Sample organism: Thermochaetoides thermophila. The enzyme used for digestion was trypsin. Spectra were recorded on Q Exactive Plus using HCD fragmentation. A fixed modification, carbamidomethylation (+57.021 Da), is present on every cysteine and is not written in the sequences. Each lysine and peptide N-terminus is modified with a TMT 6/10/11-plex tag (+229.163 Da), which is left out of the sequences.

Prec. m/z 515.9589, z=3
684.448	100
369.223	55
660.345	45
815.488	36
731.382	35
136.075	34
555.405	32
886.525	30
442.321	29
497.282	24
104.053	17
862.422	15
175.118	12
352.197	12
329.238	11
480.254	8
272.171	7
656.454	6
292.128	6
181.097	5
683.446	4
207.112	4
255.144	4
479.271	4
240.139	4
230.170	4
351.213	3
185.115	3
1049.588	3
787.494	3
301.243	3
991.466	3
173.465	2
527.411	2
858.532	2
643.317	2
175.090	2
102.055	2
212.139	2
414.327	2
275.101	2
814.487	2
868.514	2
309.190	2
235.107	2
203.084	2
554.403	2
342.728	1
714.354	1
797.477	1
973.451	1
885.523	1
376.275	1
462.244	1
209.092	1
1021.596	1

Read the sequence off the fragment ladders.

Precursor m/z = 515.9589, charge = 3+, neutral mass = 1544.855 Da.

With water plus a proton (19.018) as the starting point, the y ladder from the C-terminus reads:
y1 175.118: +156.100 = R
y2 272.171: +97.053 = P
y3 369.223: +97.052 = P
y4 497.282: +128.059 = Q
y5 660.345: +163.063 = Y
y6 731.382: +71.037 = A
y7 862.422: +131.040 = M
y8 991.466: +129.044 = E
Remaining mass between the last y ion and MH+: 554.40 = a gap, left open

The b series is read from the N-terminus and starts from a proton (1.007):
b1 329.238: +328.231 = V with the terminal +229.16
b2 442.321: +113.083 = L/I
b3 555.405: +113.084 = L/I
b4 684.448: +129.043 = E
b5 815.488: +131.040 = M
b6 886.525: +71.037 = A
b7 1049.588: +163.063 = Y

Match = VLLEMAYQPPR, mass (calc.) = 1544.859 Da. These steps cannot tell L from I.

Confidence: 99%
Annotation: 175.118 is y_1 +R | 272.171 is y_2 +P | 369.223 is y_3 +P | 185.115 is y_3^2 | 497.282 is y_4 +Q | 660.345 is y_5 +Y | 731.382 is y_6 +A | 862.422 is y_7 +M | 991.466 is y_8 +E | 329.238 is b_1 +V | 442.321 is b_2 +L | 555.405 is b_3 +L | 684.448 is b_4 +E | 815.488 is b_5 +M | 886.525 is b_6 +A | 1049.588 is b_7 +Y | 255.144 is y_2-17 | 351.213 is y_3-18 | 352.197 is y_3-17 | 479.271 is y_4-18 | 480.254 is y_4-17 | 643.317 is y_5-17 | 714.354 is y_6-17 | 973.451 is y_8-18 | 797.477 is b_5-18 | 868.514 is b_6-18 | 301.243 is a_1 | 414.327 is a_2 | 527.411 is a_3 | 656.454 is a_4 | 787.494 is a_5 | 858.532 is a_6 | 1021.596 is a_7 | 175.090 is int(MA-28) | 203.084 is int(MA) | 207.112 is int(AY-28) | 235.107 is int(AY) | 292.128 is int(YQ) | 102.055 is imm(E) | 104.053 is imm(M) | 136.075 is imm(Y) | 230.170 is tag ion